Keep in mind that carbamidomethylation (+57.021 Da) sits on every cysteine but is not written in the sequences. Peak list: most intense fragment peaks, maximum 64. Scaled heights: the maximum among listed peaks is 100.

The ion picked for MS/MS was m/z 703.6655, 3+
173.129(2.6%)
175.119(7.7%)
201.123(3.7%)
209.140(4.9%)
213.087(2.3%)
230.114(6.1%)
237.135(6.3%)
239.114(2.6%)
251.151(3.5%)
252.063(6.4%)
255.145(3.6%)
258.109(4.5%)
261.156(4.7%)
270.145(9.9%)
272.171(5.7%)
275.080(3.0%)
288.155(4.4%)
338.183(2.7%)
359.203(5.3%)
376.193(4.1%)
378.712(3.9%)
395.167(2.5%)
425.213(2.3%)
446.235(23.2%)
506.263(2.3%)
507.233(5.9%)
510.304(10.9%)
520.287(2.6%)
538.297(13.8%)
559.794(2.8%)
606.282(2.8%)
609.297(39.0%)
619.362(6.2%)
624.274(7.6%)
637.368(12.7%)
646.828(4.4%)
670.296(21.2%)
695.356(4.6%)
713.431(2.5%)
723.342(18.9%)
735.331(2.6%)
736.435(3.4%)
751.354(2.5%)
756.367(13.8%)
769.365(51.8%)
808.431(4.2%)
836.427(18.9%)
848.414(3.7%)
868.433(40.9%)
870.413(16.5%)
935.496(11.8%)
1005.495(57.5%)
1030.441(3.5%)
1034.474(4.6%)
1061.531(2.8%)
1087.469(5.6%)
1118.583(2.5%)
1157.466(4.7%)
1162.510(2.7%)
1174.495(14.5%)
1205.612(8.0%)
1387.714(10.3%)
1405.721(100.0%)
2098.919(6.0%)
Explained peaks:
mz,ion
175.119,y1
213.087,b2-NH3
230.114,b2
255.145,y2-NH3
272.171,y2
359.203,y3
395.167,internal EQH
446.235,y4
609.297,y5
624.274,b5
723.342,b6
756.367,y6
808.431,a7
836.427,b7
870.413,y7
935.496,b8
1005.495,b9-NH3
1030.441,y8
1061.531,b10-H2O
1087.469,y9
1157.466,y10-NH3
1174.495,y10
Sequence: TQEQHVLVSGCNFYSSPR
Confidence: high
Other possibilities: none
Calculated mass: 2107.9745 Da
Precursor error: +0.1 ppm
Matched intensity: 41%
Cleavages seen: 14 of 17
Protein: Peptidase S9 prolyl oligopeptidase catalytic domain-containing protein (NEMVEDRAFT_v1g163628, A7RWV1)
Location: 170-187
Order not shown by the fragments: T1-Q2, E3-H5

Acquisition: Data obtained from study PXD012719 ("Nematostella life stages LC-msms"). The biological source of the sample is Nematostella vectensis. Proteins were digested with trypsin. Data acquired on Q Exactive. The software merged each recognised isotope cluster into one peak at charge 1.